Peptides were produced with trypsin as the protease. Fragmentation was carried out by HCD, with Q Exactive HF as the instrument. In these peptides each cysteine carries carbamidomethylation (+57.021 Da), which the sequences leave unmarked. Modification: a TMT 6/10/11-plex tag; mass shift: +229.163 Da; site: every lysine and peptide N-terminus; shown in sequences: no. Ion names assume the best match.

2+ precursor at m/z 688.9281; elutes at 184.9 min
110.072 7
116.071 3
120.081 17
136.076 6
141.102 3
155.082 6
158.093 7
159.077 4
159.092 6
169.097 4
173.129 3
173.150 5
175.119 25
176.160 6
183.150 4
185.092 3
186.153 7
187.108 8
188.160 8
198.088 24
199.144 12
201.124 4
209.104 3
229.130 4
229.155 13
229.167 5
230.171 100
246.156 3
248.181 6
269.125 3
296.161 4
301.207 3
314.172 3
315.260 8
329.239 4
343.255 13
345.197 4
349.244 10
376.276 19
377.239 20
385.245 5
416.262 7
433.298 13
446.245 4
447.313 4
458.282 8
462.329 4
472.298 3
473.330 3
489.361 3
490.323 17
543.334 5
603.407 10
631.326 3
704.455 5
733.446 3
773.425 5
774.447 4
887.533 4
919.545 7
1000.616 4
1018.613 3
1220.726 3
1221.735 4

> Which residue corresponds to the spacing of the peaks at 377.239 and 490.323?
The residue matching the gap of 113.084 is leucine or isoleucine (L/I), residue mass 113.084.

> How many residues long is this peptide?
Peptide length = 10 residues.

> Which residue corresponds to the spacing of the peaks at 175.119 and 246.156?
For a gap of 71.037, the match is alanine (A), with residue mass 71.037.

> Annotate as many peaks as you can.
mz,ion
120.081,immonium F
158.093,y(1)-NH3
175.119,y(1)
229.130,y(2)-NH3
230.171,whole tag
246.156,y(2)
349.244,a(1)
377.239,b(1)
462.329,a(2)
490.323,b(2)
603.407,b(3)
704.455,b(4)
774.447,y(7)
887.533,y(8)
919.545,b(6)
1000.616,y(9)
1018.613,b(7)

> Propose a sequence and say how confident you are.
FLITTNVLAR
Confidence: high, 99%

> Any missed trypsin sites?
It has none.

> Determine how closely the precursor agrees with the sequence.
m/z (calc) = 688.9268; error = +1.9 ppm.

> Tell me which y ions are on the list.
y1, y2, y7, y8 and y9.